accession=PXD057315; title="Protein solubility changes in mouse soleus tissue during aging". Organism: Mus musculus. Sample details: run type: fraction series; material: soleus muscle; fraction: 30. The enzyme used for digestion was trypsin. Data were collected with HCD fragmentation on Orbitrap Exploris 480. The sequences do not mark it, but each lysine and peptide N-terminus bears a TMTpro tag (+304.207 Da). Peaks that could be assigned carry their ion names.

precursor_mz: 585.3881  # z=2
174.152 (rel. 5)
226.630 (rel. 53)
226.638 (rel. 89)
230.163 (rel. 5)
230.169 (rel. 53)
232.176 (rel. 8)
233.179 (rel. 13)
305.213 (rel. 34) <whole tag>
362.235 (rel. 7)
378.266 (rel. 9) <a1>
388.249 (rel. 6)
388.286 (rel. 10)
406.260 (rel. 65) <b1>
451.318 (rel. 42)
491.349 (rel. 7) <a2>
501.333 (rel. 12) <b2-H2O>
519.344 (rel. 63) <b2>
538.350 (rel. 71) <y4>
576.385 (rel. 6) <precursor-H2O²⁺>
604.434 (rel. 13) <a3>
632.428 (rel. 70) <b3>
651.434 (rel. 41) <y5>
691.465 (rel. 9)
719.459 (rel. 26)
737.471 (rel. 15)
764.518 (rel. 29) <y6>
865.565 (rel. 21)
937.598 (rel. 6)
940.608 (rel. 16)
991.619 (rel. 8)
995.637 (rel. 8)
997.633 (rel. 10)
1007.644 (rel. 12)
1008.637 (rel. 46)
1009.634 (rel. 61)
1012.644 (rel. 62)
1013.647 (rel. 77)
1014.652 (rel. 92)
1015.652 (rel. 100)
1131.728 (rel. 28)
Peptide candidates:
1) TLLLLHR (80%)
2) something unlisted (20%)